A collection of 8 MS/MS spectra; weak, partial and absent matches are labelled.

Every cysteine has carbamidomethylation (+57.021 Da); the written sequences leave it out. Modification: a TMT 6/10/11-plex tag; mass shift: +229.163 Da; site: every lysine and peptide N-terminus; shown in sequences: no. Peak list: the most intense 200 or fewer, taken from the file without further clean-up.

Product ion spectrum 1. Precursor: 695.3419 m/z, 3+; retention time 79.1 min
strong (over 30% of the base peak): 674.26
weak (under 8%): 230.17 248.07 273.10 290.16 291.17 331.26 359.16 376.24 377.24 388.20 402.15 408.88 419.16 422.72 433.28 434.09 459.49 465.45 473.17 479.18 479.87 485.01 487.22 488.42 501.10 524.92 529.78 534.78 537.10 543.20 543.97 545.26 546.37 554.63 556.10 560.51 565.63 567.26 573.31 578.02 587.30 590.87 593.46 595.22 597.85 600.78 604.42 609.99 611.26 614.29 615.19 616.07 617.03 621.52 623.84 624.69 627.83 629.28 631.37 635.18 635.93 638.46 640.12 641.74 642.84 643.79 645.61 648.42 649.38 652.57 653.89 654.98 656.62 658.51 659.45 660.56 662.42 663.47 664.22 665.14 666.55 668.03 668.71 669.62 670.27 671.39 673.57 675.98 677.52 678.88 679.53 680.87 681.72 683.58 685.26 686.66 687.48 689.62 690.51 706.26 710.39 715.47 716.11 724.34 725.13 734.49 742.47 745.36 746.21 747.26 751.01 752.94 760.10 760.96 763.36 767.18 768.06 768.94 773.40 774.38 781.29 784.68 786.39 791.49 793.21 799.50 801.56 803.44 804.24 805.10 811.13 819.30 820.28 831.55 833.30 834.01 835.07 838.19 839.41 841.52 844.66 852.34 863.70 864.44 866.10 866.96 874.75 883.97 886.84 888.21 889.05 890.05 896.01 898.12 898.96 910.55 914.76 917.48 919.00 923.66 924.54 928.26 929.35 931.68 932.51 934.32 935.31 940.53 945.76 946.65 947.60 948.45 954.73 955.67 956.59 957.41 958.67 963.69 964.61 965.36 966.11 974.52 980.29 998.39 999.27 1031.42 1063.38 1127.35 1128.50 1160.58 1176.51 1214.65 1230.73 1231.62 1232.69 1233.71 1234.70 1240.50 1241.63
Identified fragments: 543.97 [b6²⁺] | 898.12 [b13²⁺] | 955.67 [b14²⁺] | 689.62 [p-H2O³⁺]
Call: EGAKLECGGSAM[Oxidation]EDR
Certainty: 60%
Observed mass: 2083.004 Da

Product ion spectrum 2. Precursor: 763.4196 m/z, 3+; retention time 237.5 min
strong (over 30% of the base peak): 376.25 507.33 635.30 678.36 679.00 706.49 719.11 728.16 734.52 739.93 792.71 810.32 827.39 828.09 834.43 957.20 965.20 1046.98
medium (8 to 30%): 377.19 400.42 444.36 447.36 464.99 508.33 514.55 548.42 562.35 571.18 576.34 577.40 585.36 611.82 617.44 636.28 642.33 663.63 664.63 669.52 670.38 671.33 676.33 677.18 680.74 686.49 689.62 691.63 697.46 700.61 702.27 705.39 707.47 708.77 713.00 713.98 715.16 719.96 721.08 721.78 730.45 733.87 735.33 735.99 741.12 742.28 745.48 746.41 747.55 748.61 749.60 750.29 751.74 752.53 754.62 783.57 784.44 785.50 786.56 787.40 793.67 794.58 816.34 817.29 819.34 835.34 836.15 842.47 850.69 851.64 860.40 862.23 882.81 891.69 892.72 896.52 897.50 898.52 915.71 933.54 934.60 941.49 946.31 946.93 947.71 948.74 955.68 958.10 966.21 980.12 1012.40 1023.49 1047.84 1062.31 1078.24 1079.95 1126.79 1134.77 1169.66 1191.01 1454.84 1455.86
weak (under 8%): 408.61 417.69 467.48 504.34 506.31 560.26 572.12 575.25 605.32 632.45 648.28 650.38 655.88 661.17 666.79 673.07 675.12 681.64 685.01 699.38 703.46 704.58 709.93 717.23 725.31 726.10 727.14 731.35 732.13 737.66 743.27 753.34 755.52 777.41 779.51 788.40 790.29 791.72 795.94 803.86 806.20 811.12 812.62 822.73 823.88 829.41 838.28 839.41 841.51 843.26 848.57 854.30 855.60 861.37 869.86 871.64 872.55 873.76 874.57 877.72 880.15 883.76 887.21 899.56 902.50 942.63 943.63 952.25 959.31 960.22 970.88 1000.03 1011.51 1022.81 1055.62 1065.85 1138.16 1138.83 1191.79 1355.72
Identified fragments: 376.25 [y1] | 507.33 [y2] | 635.30 [y3] | 706.49 [y4] | 834.43 [y5] | 933.54 [y6] | 560.26 [y7²⁺] | 617.44 [y8²⁺] | 699.38 [b4] | 941.49 [b6] | 1055.62 [b7] | 1169.66 [b8] | 585.36 [b8²⁺] | 1355.72 [b9] | 678.36 [b9²⁺] | 1454.84 [b10] | 728.16 [b10²⁺] | 827.39 [b12²⁺] | 891.69 [b13²⁺] | 957.20 [b14²⁺] | 719.11 [b10-H2O²⁺] | 377.19 [y1 iso1] | 508.33 [y2 iso1] | 636.28 [y3 iso1] | 707.47 [y4 iso1] | 934.60 [y6 iso1] | 942.63 [b6 iso1] | 1455.86 [b10 iso1]
Call: IDLQEINNWVQAQMK
Certainty: 99%
Formula: C96[13C]8H168N24[15N]2O29S
Bond coverage: 10 of 14
Observed mass: 2287.237 Da

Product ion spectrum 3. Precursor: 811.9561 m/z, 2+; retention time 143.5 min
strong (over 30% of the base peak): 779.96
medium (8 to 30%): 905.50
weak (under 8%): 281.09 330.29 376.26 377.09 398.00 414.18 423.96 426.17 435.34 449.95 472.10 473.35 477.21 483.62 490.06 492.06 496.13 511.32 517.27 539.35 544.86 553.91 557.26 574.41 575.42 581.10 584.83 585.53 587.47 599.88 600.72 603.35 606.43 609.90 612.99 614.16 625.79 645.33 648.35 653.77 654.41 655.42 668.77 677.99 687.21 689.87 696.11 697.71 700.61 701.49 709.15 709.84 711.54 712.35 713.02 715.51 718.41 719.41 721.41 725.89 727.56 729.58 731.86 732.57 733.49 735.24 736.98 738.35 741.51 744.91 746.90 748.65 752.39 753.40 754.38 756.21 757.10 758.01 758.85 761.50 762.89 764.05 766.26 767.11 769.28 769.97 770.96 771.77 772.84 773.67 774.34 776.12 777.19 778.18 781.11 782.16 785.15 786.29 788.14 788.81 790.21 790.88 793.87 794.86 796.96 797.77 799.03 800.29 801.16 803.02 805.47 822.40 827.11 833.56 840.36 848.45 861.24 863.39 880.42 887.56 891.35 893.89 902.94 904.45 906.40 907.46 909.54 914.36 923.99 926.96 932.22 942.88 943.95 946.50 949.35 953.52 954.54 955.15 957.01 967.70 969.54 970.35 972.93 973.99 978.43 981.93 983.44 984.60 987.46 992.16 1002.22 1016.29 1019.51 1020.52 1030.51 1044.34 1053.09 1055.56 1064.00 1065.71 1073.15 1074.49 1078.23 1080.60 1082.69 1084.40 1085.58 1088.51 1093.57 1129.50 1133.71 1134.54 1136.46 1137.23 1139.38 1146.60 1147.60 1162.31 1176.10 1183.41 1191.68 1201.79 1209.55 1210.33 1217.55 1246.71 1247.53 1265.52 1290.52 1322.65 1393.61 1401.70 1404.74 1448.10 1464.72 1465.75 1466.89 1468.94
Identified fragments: 477.21 [y2] | 719.41 [y4] | 905.50 [y6] | 1020.52 [y7] | 718.41 [b4] | 803.02 [p-H2O²⁺] | 906.40 [y6 iso1]
Call: M[Oxidation]LLDGEIETK
Certainty: 99%
Formula: C65[13C]8H125N13[15N]2O23S
Bond coverage: 4 of 9
Observed mass: 1621.898 Da

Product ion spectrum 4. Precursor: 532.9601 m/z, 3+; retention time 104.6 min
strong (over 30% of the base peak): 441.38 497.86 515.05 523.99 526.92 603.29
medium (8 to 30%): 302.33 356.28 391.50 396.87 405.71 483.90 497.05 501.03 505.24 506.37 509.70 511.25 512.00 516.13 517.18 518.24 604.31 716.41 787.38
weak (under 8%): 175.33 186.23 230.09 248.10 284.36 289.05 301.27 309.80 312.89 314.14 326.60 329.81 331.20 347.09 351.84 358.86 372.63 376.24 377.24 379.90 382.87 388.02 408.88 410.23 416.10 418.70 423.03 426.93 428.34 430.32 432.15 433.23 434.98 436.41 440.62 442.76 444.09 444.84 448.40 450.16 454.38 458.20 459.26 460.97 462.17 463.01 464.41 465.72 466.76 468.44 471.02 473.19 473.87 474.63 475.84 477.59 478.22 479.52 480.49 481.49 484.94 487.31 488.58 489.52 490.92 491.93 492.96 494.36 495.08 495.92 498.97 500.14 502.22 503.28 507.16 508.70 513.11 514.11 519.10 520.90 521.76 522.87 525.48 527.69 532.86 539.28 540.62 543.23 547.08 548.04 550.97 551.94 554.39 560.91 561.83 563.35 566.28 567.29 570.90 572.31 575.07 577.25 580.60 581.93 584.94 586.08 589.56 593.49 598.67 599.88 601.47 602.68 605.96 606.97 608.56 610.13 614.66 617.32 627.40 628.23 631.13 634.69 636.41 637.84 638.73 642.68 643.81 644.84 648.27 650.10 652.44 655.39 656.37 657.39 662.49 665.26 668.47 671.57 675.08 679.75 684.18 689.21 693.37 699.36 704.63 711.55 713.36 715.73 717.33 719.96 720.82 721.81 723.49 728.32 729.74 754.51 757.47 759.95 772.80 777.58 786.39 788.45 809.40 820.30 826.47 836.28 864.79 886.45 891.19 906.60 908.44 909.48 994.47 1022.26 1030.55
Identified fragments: 506.37 [y4] | 603.29 [y5] | 302.33 [y5²⁺] | 716.41 [y6] | 787.38 [y7] | 886.45 [y8] | 430.32 [b2] | 567.29 [b3] | 356.28 [b5²⁺] | 405.71 [b6²⁺] | 441.38 [b7²⁺] | 994.47 [b8] | 497.86 [b8²⁺] | 396.87 [b6-H2O²⁺] | 526.92 [p-H2O³⁺] | 604.31 [y5 iso1] | 717.33 [y6 iso1] | 788.45 [y7 iso1]
Call: AEHGSVALPAIM[Oxidation]R
Certainty: 99%
Formula: C66[13C]4H118N19[15N]O20S
Bond coverage: 7 of 12
Observed mass: 1595.858 Da

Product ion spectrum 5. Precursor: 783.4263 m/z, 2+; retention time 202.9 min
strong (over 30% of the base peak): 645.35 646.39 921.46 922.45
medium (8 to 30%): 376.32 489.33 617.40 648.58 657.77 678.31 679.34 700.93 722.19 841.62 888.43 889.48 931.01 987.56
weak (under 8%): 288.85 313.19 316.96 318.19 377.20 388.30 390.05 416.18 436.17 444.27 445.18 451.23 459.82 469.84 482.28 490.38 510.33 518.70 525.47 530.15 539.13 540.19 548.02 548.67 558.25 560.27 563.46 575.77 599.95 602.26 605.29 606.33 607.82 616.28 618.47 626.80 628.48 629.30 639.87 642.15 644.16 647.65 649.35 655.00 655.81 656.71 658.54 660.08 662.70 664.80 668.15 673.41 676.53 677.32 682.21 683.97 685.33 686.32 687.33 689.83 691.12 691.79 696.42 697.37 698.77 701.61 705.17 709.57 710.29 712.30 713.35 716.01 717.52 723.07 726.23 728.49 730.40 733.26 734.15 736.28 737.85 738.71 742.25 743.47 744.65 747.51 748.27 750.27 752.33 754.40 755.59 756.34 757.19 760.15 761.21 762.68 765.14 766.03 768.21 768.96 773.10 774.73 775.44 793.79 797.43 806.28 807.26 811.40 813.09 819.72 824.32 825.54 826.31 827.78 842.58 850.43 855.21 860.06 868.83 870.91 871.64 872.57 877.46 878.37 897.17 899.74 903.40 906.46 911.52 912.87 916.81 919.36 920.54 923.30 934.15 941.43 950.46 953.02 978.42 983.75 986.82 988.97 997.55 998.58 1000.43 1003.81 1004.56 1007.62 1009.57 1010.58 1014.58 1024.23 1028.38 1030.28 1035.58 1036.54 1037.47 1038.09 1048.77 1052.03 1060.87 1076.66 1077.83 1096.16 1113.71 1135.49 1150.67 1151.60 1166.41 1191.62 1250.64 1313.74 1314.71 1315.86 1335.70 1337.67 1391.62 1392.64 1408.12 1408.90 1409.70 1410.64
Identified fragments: 645.35 [y5] | 888.43 [y7] | 416.18 [b2] | 563.46 [b3] | 678.31 [b4] | 921.46 [b6] | 1391.62 [b10]
Call: SVFDQDPFLLR
Certainty: 95%
Formula: C70[13C]4H113N16[15N]O20
Bond coverage: 5 of 10
Observed mass: 1564.838 Da

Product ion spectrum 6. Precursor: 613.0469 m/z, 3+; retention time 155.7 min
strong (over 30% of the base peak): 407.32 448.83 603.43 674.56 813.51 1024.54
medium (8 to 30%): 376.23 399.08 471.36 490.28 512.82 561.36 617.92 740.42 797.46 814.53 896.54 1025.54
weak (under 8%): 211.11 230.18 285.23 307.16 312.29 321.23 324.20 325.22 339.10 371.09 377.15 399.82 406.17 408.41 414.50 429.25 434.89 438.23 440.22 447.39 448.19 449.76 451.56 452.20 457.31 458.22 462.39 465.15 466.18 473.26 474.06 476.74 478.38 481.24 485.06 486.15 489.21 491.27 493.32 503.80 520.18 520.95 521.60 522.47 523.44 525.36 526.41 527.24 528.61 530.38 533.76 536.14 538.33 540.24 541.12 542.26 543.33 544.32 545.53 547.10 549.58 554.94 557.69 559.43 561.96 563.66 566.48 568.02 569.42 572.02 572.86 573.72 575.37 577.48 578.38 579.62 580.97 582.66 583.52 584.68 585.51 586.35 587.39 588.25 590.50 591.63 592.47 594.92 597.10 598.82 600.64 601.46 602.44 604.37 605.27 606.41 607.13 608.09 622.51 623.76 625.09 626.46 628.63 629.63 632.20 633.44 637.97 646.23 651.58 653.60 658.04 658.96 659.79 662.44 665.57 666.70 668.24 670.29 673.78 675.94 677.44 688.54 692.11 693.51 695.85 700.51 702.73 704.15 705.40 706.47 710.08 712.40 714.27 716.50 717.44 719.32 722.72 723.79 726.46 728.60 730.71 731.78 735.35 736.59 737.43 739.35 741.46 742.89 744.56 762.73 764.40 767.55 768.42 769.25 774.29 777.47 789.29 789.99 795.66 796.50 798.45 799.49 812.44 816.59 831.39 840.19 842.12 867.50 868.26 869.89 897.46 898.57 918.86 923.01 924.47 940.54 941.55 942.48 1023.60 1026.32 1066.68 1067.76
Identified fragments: 376.23 [y1] | 490.28 [y2] | 603.43 [y3] | 716.50 [y4] | 813.51 [y5] | 407.32 [y5²⁺] | 941.55 [y6] | 471.36 [y6²⁺] | 457.31 [b3] | 544.32 [b4] | 797.46 [b7] | 399.08 [b7²⁺] | 896.54 [b8] | 448.83 [b8²⁺] | 1024.54 [b9] | 512.82 [b9²⁺] | 561.36 [b10²⁺] | 617.92 [b11²⁺] | 674.56 [b12²⁺] | 740.42 [b6 or y12²⁺] | 377.15 [y1 iso1] | 458.22 [b3 iso1] | 491.27 [y2 iso1] | 604.37 [y3 iso1] | 717.44 [y4 iso1] | 798.45 [b7 iso1] | 814.53 [y5 iso1] | 897.46 [b8 iso1] | 942.48 [y6 iso1] | 1025.54 [b9 iso1]
Call: GAVSPVGVQPILNK
Certainty: 99%
Formula: C78[13C]8H147N19[15N]2O22
Bond coverage: 9 of 13
Observed mass: 1836.119 Da

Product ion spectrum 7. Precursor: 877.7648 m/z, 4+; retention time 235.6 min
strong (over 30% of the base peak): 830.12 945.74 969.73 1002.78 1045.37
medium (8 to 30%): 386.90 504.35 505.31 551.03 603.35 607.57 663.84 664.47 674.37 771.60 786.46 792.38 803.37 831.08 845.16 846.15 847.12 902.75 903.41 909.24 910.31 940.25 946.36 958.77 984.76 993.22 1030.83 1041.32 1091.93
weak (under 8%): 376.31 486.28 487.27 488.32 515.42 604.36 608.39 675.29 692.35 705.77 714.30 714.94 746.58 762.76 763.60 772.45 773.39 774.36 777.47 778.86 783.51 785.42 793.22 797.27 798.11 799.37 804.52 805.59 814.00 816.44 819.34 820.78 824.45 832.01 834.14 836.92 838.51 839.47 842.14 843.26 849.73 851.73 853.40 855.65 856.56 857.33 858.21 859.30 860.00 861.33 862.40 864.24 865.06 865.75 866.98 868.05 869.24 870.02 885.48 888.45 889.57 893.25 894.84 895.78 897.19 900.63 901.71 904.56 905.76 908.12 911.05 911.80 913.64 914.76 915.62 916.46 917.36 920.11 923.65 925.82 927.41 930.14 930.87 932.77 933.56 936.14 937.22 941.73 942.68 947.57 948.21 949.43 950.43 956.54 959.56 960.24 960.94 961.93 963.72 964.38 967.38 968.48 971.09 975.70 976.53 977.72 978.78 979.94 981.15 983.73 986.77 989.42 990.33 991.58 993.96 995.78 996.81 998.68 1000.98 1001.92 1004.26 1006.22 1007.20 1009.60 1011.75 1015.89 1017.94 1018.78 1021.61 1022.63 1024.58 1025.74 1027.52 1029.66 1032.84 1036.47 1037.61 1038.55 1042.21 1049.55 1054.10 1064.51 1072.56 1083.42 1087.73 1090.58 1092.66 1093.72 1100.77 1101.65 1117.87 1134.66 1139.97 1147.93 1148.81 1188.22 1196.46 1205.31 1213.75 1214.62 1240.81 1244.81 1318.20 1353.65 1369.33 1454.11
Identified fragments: 376.31 [y1] | 504.35 [y2] | 603.35 [y3] | 674.37 [y4] | 803.37 [y5] | 1021.61 [y7] | 1134.66 [y8] | 1041.32 [y14²⁺] | 1091.93 [y15²⁺] | 386.90 [b5²⁺] | 916.46 [b7] | 551.03 [b9²⁺] | 607.57 [b10²⁺] | 663.84 [b11²⁺] | 771.60 [b13²⁺] | 845.16 [b14²⁺] | 909.24 [b15²⁺] | 958.77 [b16²⁺] | 792.38 [b18³⁺] | 830.12 [b19³⁺] | 902.75 [b21³⁺] | 945.74 [b22³⁺] | 1045.37 [b25³⁺] | 505.31 [y2 iso1] | 604.36 [y3 iso1] | 675.29 [y4 iso1] | 804.52 [y5 iso1]
Call: RTAVDSGIALLTNFQVTKLFAEAVQK
Certainty: 99%
Formula: C151[13C]12H270N37[15N]3O44
Bond coverage: 17 of 25
Observed mass: 3507.030 Da

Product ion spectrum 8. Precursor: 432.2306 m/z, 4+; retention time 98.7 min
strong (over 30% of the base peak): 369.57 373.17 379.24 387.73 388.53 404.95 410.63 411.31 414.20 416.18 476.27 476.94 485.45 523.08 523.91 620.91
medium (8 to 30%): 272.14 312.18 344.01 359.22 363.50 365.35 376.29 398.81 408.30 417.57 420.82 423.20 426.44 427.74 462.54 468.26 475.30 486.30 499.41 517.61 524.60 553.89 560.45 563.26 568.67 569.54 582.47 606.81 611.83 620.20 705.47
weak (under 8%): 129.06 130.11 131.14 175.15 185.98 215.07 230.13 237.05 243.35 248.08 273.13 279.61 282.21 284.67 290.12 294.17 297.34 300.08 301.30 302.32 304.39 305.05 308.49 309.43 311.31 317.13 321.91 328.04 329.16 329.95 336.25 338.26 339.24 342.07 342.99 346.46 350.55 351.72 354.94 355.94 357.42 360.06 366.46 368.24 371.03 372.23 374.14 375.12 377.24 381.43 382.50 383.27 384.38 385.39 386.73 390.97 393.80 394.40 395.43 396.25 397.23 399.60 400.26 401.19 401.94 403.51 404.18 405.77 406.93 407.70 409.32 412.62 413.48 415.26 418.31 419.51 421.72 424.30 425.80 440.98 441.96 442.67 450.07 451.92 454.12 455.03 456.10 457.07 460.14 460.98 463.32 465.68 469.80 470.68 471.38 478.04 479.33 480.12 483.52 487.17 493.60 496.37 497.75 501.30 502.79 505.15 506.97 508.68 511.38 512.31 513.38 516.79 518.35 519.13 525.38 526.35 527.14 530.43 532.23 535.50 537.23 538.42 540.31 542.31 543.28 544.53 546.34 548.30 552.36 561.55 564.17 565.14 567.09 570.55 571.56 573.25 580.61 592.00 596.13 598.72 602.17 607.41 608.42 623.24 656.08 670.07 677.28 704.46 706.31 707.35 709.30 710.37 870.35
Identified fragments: 272.14 [y2] | 373.17 [y3] | 312.18 [y5²⁺] | 710.37 [y6] | 870.35 [y7] | 485.45 [y8²⁺] | 553.89 [y9²⁺] | 369.57 [y9³⁺] | 582.47 [y10²⁺] | 705.47 [y12²⁺] | 317.13 [b1] | 416.18 [b2] | 563.26 [b3] | 620.20 [b4] | 379.24 [b5²⁺] | 620.91 [b9²⁺] | 414.20 [b9³⁺] | 468.26 [y4-H2O] | 611.83 [b9-H2O²⁺] | 427.74 [p-H2O⁴⁺] | 374.14 [y3 iso1] | 564.17 [b3 iso1]
Call: SVFGHVCSHLTPR
Certainty: 99%
Formula: C73[13C]4H121N22[15N]O20S
Bond coverage: 11 of 12
Observed mass: 1724.893 Da

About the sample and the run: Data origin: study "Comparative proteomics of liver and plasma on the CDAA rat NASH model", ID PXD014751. The specimen is from Rattus norvegicus. The sample: strain: Han Wistar (RjHan:WI); time: 12 weeks on diet; diet: CDAA and CSAA animals mixed in one TMT plex. Digestion enzyme: trypsin. Run on Orbitrap Fusion Lumos, fragmented with CID. MS2 resolution: low (0.5 m/z tolerance).